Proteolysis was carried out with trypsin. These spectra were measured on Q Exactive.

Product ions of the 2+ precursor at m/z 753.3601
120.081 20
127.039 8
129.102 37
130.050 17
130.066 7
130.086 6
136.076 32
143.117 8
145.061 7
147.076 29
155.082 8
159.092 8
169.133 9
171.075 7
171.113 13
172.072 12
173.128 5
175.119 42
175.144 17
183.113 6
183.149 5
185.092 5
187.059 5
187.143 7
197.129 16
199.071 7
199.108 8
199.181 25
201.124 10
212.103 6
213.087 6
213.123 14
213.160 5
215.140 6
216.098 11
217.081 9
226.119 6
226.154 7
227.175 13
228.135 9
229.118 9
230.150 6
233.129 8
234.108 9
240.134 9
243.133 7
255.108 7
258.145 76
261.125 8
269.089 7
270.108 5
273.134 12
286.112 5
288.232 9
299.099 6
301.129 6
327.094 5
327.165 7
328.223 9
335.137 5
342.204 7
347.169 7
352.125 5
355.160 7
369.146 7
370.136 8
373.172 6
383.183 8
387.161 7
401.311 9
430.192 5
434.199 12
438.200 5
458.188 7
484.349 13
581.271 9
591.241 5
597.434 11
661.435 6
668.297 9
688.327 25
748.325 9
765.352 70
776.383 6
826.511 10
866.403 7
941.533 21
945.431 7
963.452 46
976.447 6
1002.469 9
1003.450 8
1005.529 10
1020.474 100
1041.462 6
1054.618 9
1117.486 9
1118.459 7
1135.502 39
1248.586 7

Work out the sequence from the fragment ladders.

The precursor at m/z 753.3601 with charge 2+ has a neutral mass of 1504.706 Da.

In the y series, reading runs from the C-terminus and begins at water plus a proton (19.018):
y1 175.119: +156.101 = R
y3 347.169: +172.050 = a gap that may be D + G (this step gives no order)
y4 434.199: +87.030 = S
y5 581.271: +147.072 = F
y6 668.297: +87.026 = S
y7 765.352: +97.055 = P
y8 866.403: +101.051 = T
y9 963.452: +97.049 = P
y10 1020.474: +57.022 = G
y11 1135.502: +115.028 = D
y12 1248.586: +113.084 = L/I
Subtracting the last y ion from MH+: 257.13 = a gap that may be A + W, or E + K (this step gives no order)

Series: b; read from: N-terminus; start: a proton (1.007):
b2 145.061: +144.054 = a gap that may be G + S (this step gives no order)
b3 258.145: +113.084 = L/I

These steps get as far as <144.054>LLDGPTPSFS<172.050>R, leaving the gaps open. L is written for L/I.

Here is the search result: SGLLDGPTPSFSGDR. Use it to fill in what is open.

Gap 144.054 -> SG (144.053)
Gap 172.050 -> GD (172.048)
Calculated mass 1504.716 Da; observed 1504.706 Da.

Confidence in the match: high
Fragment matches:
  120.081 immonium F
  143.117 int(GL-CO)
  145.061 b2
  155.082 int(GP)
  171.113 int(GL)
  175.119 y1
  185.092 int(PS)
  199.108 int(PT)
  199.181 int(LL-CO)
  201.124 int(LD-CO)
  227.175 int(LL)
  229.118 int(LD)
  230.150 a3
  240.134 b3-H2O
  258.145 b3
  270.108 int(DGP)
  342.204 int(LLD)
  347.169 y3
  383.183 y7^2
  434.199 y4
  581.271 y5
  591.241 int(PSFSGD)
  668.297 y6
  748.325 y7-NH3
  765.352 y7
  866.403 y8
  963.452 y9
  1002.469 y10-H2O
  1003.450 y10-NH3
  1020.474 y10
  1117.486 y11-H2O
  1135.502 y11
  1248.586 y12